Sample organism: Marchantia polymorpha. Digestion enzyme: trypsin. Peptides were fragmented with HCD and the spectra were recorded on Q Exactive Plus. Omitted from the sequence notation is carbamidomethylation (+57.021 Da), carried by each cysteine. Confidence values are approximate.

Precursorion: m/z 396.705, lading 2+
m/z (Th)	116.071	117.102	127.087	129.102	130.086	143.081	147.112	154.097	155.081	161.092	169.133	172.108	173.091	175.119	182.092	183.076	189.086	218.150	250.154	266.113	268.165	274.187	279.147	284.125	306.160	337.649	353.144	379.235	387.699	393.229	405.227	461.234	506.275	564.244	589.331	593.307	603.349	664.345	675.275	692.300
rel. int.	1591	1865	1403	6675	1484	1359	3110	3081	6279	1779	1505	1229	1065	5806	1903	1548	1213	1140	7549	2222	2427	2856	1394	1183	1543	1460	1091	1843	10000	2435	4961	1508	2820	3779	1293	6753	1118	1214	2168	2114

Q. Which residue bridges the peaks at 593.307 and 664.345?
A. For a gap of 71.038, the match is alanine (A), with residue mass 71.037.

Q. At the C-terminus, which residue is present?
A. The residue is arginine (R).

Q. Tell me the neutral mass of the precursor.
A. Evaluating 2 × (m/z − 1.00728) gives 791.395 Da.

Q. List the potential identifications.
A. QASTMVR - 0.99

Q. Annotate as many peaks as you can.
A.
- 172.108: a2
- 175.119: y1
- 182.092: b2-H2O
- 183.076: b2-NH3
- 274.187: y2
- 387.699: precursor-H2O++
- 405.227: y3
- 506.275: y4
- 593.307: y5
- 664.345: y6

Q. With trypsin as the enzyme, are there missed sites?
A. No site was missed.